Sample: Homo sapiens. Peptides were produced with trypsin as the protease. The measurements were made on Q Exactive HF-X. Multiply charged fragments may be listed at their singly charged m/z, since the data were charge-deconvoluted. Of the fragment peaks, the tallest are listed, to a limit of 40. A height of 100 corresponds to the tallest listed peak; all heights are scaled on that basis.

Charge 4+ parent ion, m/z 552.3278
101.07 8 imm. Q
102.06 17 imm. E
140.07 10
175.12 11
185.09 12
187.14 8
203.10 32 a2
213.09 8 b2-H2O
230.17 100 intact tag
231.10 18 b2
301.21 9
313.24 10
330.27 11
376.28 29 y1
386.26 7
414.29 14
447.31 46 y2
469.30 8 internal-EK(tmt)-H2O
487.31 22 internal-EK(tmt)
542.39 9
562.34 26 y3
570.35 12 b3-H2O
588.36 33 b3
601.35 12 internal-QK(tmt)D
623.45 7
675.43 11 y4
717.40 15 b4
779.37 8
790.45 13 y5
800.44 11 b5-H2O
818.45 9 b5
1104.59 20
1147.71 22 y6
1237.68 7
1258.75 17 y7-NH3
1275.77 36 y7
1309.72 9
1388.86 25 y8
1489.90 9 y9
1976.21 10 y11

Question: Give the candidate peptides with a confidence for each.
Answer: TEK(tmt)ETIQK(tmt)DLDAK(tmt)
Conf.: 99%

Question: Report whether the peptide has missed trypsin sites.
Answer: Uncut after K3 and K8; total 2.

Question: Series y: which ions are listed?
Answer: y1, y2, y3, y4, y5, y6, y7, y8, y9 and y11.

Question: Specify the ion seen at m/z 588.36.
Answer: m/z 588.36 corresponds to b3, i.e. the first 3 residues (TEK), charge 1+.

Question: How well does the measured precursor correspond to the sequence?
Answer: Calculated m/z 552.3279 implies an error of -0.2 ppm.